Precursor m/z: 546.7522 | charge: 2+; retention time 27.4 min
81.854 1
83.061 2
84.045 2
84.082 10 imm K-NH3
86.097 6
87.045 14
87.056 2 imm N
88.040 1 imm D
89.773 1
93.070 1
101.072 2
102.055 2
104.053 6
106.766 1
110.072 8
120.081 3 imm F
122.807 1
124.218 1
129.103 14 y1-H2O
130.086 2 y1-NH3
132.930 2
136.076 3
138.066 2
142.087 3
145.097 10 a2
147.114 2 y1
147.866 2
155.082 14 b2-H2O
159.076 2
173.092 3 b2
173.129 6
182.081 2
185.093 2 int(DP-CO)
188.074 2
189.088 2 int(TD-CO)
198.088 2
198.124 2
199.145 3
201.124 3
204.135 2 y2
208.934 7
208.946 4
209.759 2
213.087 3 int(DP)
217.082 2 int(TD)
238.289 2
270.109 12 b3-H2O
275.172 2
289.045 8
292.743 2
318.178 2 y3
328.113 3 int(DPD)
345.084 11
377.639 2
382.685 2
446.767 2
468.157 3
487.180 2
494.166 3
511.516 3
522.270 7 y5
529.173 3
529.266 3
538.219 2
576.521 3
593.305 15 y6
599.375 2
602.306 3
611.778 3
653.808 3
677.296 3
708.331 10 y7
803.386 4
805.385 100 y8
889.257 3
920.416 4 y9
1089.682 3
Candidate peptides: {"ATDPDAGFNGK": "almost certain"}
PTMs: none; Monoisotopic mass: 1091.4884 Da; Error: +1.4 ppm; Intensity explained: 57%; Source protein: Protocadherin Fat 2 (FAT2, Q9NYQ8); Protein positions: 739-749; Residues the ladder does not order: A1-T2, G7-F8

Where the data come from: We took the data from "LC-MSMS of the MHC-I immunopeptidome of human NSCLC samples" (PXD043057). The sample was obtained from Homo sapiens. Recorded for this sample: material: lung tumor tissue; clinical group: non-small cell lung carcinoma; extract: MHC class I immunoprecipitation (W6/32), eluted peptides. No enzymatic digestion preceded the measurement of these peptides. Acquisition instrument: orbitrap.